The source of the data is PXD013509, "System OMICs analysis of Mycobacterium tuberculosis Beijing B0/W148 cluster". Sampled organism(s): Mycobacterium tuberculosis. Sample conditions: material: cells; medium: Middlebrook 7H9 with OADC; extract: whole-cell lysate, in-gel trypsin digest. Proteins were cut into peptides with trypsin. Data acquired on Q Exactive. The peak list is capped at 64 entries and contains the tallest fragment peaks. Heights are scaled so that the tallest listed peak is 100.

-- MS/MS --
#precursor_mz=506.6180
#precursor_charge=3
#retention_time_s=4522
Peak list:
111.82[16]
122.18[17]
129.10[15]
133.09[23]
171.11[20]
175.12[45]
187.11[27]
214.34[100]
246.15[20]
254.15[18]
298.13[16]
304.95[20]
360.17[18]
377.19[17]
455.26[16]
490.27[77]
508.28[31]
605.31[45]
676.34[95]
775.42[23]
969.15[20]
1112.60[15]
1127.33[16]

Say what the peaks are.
[(175.12, "y1"), (246.15, "y2"), (377.19, "y3"), (490.27, "y4"), (605.31, "y5"), (676.34, "y6"), (775.42, "y7"), (187.11, "b2"), (360.17, "y3-NH3"), (171.11, "internal AV")]

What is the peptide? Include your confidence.
- VSGTILTAVADLMAR - 99%

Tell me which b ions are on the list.
b2.